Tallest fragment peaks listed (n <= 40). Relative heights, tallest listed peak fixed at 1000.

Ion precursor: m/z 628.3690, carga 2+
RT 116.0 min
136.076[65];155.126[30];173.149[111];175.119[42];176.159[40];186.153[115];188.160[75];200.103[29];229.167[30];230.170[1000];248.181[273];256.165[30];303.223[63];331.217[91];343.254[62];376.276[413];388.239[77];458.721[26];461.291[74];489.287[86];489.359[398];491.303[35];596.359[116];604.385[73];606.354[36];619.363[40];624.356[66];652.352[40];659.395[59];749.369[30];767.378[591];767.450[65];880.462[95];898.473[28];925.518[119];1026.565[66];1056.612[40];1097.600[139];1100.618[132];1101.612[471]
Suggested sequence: [TMT6plex]-TGTYDLK[TMT6plex] (confident)
Mods: a TMT 6/10/11-plex tag on the N-terminus and a TMT 6/10/11-plex tag on K7 | Molecular formula: C51[13C]8H96N10[15N]2O17 | Share of listed intensity explained: 63% | Species: Homo sapiens | Neutral mass: 1254.723 Da | Order not fixed by the main ion series: none
Annotation: 136.076 imm Y, 230.170 tag ion, 303.223 a1, 331.217 b1, 376.276 y1, 388.239 b2, 461.291 a3, 489.287 b3, 489.359 y2, 604.385 y3, 619.363 precursor-H2O(2+), 624.356 a4, 652.352 b4, 749.369 b5-H2O, 767.378 b5, 767.450 y4, 880.462 b6, 925.518 y6

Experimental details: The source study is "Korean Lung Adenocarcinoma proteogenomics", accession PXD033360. The sample analysed here came from Homo sapiens. Proteolytic enzyme: trypsin. Acquisition: HCD on Q Exactive.